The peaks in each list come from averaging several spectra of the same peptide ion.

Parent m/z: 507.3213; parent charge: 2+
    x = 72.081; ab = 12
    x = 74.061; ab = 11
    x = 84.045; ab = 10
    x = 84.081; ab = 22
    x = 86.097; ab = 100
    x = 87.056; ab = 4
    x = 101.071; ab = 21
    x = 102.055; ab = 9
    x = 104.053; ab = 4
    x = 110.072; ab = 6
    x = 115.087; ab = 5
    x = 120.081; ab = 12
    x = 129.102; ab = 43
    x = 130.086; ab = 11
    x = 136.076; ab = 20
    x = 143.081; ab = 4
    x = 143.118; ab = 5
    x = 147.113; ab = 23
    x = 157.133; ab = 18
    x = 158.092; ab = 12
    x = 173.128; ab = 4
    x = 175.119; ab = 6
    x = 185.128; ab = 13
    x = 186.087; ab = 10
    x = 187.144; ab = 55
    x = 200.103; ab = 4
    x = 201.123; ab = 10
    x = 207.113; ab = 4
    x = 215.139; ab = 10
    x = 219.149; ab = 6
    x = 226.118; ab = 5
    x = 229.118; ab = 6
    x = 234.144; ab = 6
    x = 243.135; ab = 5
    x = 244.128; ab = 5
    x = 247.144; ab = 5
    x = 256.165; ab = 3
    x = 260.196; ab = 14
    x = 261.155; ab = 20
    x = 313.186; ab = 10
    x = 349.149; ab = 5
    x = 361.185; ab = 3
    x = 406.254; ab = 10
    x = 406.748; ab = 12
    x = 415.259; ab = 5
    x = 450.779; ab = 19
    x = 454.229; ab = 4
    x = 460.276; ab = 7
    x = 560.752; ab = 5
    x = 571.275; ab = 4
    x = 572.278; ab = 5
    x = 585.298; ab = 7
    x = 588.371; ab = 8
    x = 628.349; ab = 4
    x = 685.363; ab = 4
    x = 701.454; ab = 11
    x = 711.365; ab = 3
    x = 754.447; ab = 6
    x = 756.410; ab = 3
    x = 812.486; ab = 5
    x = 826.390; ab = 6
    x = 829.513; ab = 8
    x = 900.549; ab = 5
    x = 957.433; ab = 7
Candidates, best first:
1. LAQLKAELK	99%
Modified residues: none | Share of listed intensity explained: 57% | Taxon: Escherichia coli | Residues the ladder does not order: A6-E7
Interpreted peaks: 84.045 is immonium E-H2O | 84.081 is immonium K-NH3 | 86.097 is immonium L/I | 101.071 is immonium Q | 102.055 is immonium E | 129.102 is y1-H2O+ | 130.086 is y1-NH3+ | 147.113 is y1+ | 157.133 is a2+ | 185.128 is b2+ | 200.103 is internal AQ | 215.139 is internal EL-CO | 243.135 is internal EL | 260.196 is y2+ | 313.186 is b3+ | 406.254 is y7-H2O++ | 406.748 is y7-NH3++ | 415.259 is y7++ | 450.779 is y8++ | 460.276 is y4+ | 588.371 is y5+ | 701.454 is y6+ | 754.447 is b7+ | 812.486 is y7-NH3+ | 829.513 is y7+ | 900.549 is y8+

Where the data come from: The sample under study is from Escherichia coli. Fragmentation mode: HCD.